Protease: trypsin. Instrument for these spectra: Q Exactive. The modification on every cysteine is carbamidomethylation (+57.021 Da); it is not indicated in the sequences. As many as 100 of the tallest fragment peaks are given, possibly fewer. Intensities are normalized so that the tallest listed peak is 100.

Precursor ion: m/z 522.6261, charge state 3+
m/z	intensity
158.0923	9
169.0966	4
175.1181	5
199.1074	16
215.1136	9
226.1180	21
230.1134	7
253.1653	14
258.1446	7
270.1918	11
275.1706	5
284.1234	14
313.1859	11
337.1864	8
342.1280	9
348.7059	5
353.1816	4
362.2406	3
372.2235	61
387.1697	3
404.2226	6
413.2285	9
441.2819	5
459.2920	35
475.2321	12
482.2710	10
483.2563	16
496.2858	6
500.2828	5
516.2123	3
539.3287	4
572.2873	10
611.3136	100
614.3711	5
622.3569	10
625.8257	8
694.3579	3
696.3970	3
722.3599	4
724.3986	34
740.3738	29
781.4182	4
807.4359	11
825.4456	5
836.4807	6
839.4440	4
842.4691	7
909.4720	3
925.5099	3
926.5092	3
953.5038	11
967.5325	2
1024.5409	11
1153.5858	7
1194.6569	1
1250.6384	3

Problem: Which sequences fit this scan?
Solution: LRPEDITQIQPQK (prob. 99%)

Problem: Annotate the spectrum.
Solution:
m/z 275.1706: y2
m/z 372.2235: y3
m/z 500.2828: y4
m/z 842.4691: y7
m/z 270.1918: b2
m/z 496.2858: b4
m/z 611.3136: b5
m/z 724.3986: b6
m/z 825.4456: b7
m/z 413.2285: b7++
m/z 953.5038: b8
m/z 1194.6569: b10
m/z 258.1446: y2-NH3
m/z 482.2710: y4-H2O
m/z 483.2563: y4-NH3
m/z 253.1653: b2-NH3
m/z 175.1181: b3-H2O++
m/z 807.4359: b7-H2O
m/z 404.2226: b7-H2O++
m/z 925.5099: a8
m/z 226.1180: internal QP
m/z 230.1134: internal TQ
m/z 342.1280: internal PED
m/z 926.5092: a8 iso1
Another precursor seems to contribute: KVCSPPAVPEGMTLYPSKK/4 at m/z 523.03, with y3 362.2406, y4 459.2920, b4 475.2321, b5 572.2873, y5 622.3569, b7 740.3738, y7 836.4807, b8 839.4440, y8 967.5325, y10 1153.5858, y11 1250.6384